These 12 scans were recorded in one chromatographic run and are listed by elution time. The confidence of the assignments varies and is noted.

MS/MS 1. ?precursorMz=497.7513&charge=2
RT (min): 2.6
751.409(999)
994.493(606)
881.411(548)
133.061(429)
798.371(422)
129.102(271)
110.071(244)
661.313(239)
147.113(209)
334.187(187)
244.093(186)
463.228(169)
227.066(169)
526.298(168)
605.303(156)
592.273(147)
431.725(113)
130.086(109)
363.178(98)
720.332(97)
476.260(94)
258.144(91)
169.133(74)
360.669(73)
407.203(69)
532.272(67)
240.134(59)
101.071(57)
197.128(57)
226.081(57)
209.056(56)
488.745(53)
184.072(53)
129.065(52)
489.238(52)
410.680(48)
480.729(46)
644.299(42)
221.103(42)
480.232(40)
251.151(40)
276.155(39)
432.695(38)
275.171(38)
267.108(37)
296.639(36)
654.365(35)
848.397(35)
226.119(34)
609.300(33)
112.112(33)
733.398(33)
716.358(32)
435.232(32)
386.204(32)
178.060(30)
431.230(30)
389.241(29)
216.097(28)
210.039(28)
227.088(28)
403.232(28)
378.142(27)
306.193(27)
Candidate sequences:
  DQPQHLEK (99%)
Assigned peaks: 101.071 imm(Q), 110.071 imm(H), 129.102 y1-H2O+, 130.086 y1-NH3+, 147.113 y1+, 216.097 a2+, 226.081 b2-H2O+, 227.066 b2-NH3+, 244.093 b2+, 258.144 y2-H2O+, 276.155 y2+, 363.178 internal PQH, 389.241 y3+, 431.230 y7-H2O++, 431.725 y7-NH3++, 476.260 internal PQHL, 488.745 precursor-H2O++, 489.238 precursor-NH3++, 526.298 y4+, 605.303 internal PQHLE, 654.365 y5+, 733.398 y6-H2O+, 751.409 y6+, 848.397 b7+, 994.493 precursor+

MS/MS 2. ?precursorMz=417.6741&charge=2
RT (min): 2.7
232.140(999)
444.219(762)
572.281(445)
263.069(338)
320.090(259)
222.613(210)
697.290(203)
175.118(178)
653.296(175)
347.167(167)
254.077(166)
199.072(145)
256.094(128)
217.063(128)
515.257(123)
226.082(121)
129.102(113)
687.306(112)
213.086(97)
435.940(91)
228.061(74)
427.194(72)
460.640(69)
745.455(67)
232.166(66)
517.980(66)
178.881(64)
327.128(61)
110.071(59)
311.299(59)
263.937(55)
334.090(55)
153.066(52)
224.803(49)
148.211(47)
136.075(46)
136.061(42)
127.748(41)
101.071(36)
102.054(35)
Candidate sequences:
  M(+15.99)DGAPDGR (99%)
Assigned peaks: 175.118 y1+, 199.072 b2-CH4SO+, 213.086 internal PD, 222.613 y4++, 232.140 y2+, 256.094 b3-CH4SO+, 263.069 b2+, 320.090 b3+, 327.128 b4-CH4SO+, 347.167 y3+, 427.194 y4-NH3+, 444.219 y4+, 515.257 y5+, 572.281 y6+, 687.306 y7+

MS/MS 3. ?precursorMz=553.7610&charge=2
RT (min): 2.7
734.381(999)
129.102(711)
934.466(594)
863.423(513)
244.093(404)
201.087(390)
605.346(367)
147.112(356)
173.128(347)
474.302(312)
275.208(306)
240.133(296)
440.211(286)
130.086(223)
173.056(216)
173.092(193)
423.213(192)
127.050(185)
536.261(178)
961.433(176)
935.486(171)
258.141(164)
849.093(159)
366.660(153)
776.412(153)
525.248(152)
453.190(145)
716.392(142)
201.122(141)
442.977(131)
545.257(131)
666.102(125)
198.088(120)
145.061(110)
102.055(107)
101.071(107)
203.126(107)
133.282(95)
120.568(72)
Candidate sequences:
  GDAEEMAQKK (99%)
Assigned peaks: 101.071 imm(Q), 102.055 imm(E), 129.102 y1-H2O+, 130.086 y1-NH3+, 145.061 a2+, 147.112 y1+, 173.056 b2+, 173.092 internal AE-CO, 201.087 internal AE, 244.093 b3+, 275.208 y2+, 423.213 y7-H2O++, 474.302 y4+, 525.248 y9++, 545.257 precursor-NH3++, 605.346 y5+, 734.381 y6+, 863.423 y7+, 934.466 y8+

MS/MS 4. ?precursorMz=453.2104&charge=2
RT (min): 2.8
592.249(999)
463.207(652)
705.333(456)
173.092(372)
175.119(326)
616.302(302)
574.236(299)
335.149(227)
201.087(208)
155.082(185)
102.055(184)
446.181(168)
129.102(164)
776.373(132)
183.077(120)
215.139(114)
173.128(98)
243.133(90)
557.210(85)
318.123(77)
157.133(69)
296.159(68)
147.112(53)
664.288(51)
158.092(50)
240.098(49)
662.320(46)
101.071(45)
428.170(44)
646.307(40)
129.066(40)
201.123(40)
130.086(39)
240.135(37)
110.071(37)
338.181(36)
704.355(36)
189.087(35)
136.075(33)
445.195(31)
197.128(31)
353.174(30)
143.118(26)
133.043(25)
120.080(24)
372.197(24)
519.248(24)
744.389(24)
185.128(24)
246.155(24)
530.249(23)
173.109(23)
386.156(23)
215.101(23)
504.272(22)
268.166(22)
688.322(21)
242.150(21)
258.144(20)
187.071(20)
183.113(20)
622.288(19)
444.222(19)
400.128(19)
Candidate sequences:
  EALEQC(+57.02)R (99%)
Assigned peaks: 101.071 imm(Q), 102.055 a1+, 133.043 imm(C(cam)), 157.133 internal AL-CO, 158.092 y1-NH3+, 173.092 a2+, 175.119 y1+, 183.077 b2-H2O+, 185.128 internal AL, 201.087 b2+, 215.139 internal LE-CO, 243.133 internal LE, 296.159 b3-H2O+, 318.123 y2-NH3+, 335.149 y2+, 353.174 y5++, 445.195 y3-H2O+, 446.181 y3-NH3+, 463.207 y3+, 574.236 y4-H2O+, 592.249 y4+, 705.333 y5+, 776.373 y6+

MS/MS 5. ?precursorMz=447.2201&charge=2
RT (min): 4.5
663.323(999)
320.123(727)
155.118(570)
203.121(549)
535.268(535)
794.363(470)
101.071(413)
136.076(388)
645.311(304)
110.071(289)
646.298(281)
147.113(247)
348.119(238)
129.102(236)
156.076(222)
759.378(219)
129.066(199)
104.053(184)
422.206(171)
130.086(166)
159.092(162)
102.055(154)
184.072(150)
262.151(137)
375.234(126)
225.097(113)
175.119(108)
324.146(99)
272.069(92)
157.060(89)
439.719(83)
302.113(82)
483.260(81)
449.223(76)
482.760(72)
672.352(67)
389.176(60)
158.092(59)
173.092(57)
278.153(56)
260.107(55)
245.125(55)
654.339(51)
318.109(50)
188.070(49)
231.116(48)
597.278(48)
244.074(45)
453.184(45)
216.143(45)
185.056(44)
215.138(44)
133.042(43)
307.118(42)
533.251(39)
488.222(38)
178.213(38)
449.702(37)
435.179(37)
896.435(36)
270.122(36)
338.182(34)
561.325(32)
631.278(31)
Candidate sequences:
  VMQC(+57.02)LSR (99%)
Assigned peaks: 101.071 imm(Q), 104.053 imm(M), 133.042 imm(C(cam)), 158.092 y1-NH3+, 175.119 y1+, 203.121 a2+, 231.116 b2+, 245.125 y2-NH3+, 262.151 y2+, 375.234 y3+, 389.176 y6-NH3++, 535.268 y4+, 645.311 y5-H2O+, 646.298 y5-NH3+, 663.323 y5+, 794.363 y6+

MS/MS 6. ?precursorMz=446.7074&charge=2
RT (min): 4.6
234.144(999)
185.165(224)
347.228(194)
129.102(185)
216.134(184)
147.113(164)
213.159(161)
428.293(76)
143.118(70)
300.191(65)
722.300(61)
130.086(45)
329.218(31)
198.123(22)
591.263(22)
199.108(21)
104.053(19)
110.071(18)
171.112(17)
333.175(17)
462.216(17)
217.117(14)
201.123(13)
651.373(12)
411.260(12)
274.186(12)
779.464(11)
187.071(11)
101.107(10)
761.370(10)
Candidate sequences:
  GLMEEGEK (99%)
Assigned peaks: 101.107 imm(K), 104.053 imm(M), 129.102 y1-H2O+, 130.086 y1-NH3+, 143.118 a2+, 147.113 y1+, 171.112 b2+, 333.175 y3+, 462.216 y4+, 591.263 y5+, 722.300 y6+

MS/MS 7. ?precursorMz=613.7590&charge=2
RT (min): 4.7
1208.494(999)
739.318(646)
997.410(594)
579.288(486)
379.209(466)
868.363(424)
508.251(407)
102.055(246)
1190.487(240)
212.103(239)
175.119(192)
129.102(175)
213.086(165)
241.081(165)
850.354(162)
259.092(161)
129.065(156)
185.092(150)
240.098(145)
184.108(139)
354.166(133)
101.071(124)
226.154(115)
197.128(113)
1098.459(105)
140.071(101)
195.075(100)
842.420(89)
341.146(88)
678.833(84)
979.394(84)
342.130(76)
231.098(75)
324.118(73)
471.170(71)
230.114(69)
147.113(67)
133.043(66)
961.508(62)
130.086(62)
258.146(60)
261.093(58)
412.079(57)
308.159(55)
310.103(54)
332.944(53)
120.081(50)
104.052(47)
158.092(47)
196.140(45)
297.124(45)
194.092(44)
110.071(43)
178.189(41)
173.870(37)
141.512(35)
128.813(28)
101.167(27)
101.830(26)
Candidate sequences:
  QTEEC(+57.02)AEGFR (99%)
Assigned peaks: 101.071 a1+, 102.055 imm(E), 120.081 imm(F), 133.043 imm(C(cam)), 158.092 y1-NH3+, 175.119 y1+, 212.103 b2-H2O+, 213.086 b2-NH3+, 230.114 b2+, 231.098 internal TE, 241.081 internal EE-H2O, 259.092 internal EE, 341.146 b3-H2O+, 342.130 b3-NH3+, 379.209 y3+, 471.170 b4-NH3+, 508.251 y4+, 579.288 y5+, 739.318 y6+, 850.354 y7-H2O+, 868.363 y7+, 979.394 y8-H2O+, 997.410 y8+, 1098.459 y9+

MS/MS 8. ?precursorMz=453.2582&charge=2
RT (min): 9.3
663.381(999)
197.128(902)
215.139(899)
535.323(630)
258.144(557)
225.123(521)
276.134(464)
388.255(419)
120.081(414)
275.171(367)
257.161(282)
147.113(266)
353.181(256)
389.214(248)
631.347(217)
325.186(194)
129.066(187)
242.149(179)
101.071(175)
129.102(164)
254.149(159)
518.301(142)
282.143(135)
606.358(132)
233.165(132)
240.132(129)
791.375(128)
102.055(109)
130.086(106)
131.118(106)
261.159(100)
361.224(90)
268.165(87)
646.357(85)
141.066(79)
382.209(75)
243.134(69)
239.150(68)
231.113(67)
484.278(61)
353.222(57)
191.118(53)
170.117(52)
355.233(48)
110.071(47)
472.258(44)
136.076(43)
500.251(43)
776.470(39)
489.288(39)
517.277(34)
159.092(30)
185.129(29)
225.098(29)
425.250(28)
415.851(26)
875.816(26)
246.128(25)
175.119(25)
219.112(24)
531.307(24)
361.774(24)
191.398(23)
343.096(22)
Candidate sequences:
  ELGAFLQK (99%)
Assigned peaks: 101.071 imm(Q), 102.055 a1+, 120.081 imm(F), 129.066 internal GA, 129.102 y1-H2O+, 130.086 y1-NH3+, 147.113 y1+, 191.118 internal AF-CO, 215.139 a2+, 219.112 internal AF, 225.123 b2-H2O+, 233.165 internal FL-CO, 242.149 internal LQ, 243.134 b2+, 257.161 y2-H2O+, 258.144 y2-NH3+, 261.159 internal FL, 268.165 y4++, 275.171 y2+, 276.134 internal GAF, 282.143 b3-H2O+, 353.181 b4-H2O+, 388.255 y3+, 500.251 b5-H2O+, 518.301 y4-NH3+, 535.323 y4+, 606.358 y5+, 631.347 b6+, 646.357 y6-NH3+, 663.381 y6+, 776.470 y7+

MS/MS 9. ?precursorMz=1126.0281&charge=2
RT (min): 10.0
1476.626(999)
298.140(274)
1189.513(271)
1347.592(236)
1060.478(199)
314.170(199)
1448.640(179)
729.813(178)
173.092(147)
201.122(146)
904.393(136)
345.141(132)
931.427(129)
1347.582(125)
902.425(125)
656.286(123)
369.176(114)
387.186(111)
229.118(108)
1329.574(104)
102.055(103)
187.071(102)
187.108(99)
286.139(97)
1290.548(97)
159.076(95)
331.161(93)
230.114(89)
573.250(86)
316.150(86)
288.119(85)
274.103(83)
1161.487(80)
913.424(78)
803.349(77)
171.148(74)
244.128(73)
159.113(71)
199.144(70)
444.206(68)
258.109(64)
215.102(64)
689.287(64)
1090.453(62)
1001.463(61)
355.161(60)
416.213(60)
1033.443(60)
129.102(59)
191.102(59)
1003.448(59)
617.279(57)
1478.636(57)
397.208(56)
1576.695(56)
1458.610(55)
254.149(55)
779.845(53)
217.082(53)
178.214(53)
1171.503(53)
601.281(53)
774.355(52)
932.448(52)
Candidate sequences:
  VSEGAETKEEETGEVVDLSAAT (98%)
Assigned peaks: 102.055 y1-H2O+, 159.076 internal TG, 159.113 a2+, 171.148 internal VV-CO, 173.092 y2-H2O+, 187.071 internal EG, 187.108 b2+, 191.102 y2+, 199.144 internal VV, 201.122 internal LS, 215.102 internal VD, 217.082 internal SE, 229.118 internal EV, 230.114 internal SAA, 244.128 y3-H2O+, 258.109 internal EGA, 274.103 internal SEG, 286.139 internal GEV, 288.119 internal ETG, 298.140 b3-H2O+, 314.170 internal VVD, 316.150 b3+, 331.161 y4-H2O+, 345.141 internal SEGA, 355.161 b4-H2O+, 369.176 internal KEE-H2O, 387.186 internal KEE, 416.213 a5+, 444.206 b5+, 573.250 b6+, 656.286 b7-H2O+, 729.813 b14-H2O++, 779.845 b15-NH3++, 913.424 b9-H2O+, 931.427 b9+, 1060.478 b10+, 1171.503 b11-H2O+, 1189.513 b11+, 1290.548 b12+, 1329.574 b13-H2O+, 1347.592 b13+, 1448.640 a14+, 1458.610 b14-H2O+, 1476.626 b14+

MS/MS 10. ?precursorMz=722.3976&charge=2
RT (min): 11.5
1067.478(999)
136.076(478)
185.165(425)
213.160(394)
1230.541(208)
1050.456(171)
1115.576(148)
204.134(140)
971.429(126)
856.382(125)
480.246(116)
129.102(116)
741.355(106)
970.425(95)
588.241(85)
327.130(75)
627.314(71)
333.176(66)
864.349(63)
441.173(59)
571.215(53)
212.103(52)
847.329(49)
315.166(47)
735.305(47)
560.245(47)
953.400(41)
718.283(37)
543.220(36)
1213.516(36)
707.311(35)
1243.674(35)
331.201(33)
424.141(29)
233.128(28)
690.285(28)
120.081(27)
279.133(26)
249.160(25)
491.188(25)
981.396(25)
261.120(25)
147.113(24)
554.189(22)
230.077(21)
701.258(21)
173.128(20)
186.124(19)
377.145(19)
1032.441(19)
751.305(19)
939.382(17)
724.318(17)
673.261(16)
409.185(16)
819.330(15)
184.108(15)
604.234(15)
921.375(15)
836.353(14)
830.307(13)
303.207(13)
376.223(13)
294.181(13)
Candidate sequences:
  TVKPEDLELLMR (60%)
  something else (40%)
Assigned peaks: 173.128 a2+, 1115.576 y9+, 1243.674 y10+

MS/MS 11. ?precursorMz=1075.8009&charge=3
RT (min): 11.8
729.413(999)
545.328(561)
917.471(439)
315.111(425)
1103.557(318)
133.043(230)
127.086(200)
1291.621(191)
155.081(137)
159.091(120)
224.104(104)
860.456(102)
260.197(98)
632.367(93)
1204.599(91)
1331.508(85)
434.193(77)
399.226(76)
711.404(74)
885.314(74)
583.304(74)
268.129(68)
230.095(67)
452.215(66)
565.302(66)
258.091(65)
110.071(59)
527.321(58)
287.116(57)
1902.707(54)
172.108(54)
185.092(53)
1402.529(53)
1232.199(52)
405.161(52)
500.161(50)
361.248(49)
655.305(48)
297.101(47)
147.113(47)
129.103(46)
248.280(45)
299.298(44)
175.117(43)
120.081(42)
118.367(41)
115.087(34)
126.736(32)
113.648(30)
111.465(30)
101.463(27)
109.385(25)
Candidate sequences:
  GPC(+57.02)FASDTTLHC(+57.02)SDGEGAASTWGMPSPSTLK (90%)
Assigned peaks: 110.071 imm(H), 120.081 imm(F), 127.086 a2+, 129.103 y1-H2O+, 133.043 imm(C(cam)), 147.113 y1+, 155.081 b2+, 159.091 imm(W), 185.092 internal PS, 230.095 internal PC(+57.02)-CO, 258.091 internal PC(+57.02), 260.197 y2+, 287.116 a3+, 297.101 b3-H2O+, 315.111 b3+, 361.248 y3+, 399.226 internal PSTL, 405.161 internal PC(+57.02)F, 527.321 y5-H2O+, 545.328 y5+, 583.304 internal PSPSTL, 632.367 y6+, 711.404 y7-H2O+, 729.413 y7+, 860.456 y8+, 917.471 y9+, 1103.557 y10+, 1204.599 y11+, 1291.621 y12+

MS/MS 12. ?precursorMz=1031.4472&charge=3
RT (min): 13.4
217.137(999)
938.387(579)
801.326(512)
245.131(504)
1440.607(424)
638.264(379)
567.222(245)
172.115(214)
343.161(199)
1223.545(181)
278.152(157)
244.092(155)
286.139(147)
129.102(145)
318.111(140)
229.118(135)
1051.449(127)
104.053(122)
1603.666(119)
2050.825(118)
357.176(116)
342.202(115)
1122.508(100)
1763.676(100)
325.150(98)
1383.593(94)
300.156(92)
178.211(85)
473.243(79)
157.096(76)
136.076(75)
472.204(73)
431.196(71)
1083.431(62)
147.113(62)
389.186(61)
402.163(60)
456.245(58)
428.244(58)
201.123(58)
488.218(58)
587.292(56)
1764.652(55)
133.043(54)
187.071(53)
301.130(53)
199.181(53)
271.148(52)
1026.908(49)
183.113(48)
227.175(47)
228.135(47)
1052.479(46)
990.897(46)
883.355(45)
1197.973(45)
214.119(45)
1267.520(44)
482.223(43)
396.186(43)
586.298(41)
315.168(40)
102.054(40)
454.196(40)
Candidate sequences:
  MLLDAGVEVNATDC(+57.02)YGC(+57.02)TALHYAC(+57.02)EMK (99%)
Assigned peaks: 102.054 imm(E), 104.053 imm(M), 129.102 y1-H2O+, 133.043 imm(C(cam)), 136.076 imm(Y), 147.113 y1+, 157.096 internal GV, 187.071 internal DA, 199.181 internal LL-CO, 201.123 internal LD-CO, 214.119 internal VN, 217.137 a2+, 227.175 internal LL, 228.135 internal AGV, 229.118 internal LD, 244.092 internal DAG, 245.131 b2+, 278.152 y2+, 286.139 internal GVE, 300.156 internal LDA, 301.130 internal HY, 325.150 internal EVN-H2O, 342.202 internal LLD, 343.161 internal EVN, 357.176 internal LDAG, 389.186 y3-H2O+, 402.163 internal NATD, 473.243 b4+, 567.222 y4+, 638.264 y5+, 801.326 y6+, 938.387 y7+, 1122.508 y9+, 1223.545 y10+, 1383.593 y11+, 1440.607 y12+, 1603.666 y13+, 1763.676 y14+, 2050.825 y17+

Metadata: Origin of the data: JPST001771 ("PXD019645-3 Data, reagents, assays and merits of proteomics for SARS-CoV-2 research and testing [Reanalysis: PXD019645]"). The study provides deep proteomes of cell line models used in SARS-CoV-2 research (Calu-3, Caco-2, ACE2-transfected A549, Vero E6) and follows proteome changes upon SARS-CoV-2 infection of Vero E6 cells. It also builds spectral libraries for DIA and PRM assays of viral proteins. Cell lysates digested, peptides fractionated into many fractions (possibly stable isotope labelled), analysed by LC-MS/MS on an Orbitrap Fusion Lumos; reanalysed with MaxQuant. Digestion enzyme: trypsin. The experiment used Orbitrap Fusion Lumos as its mass spectrometer.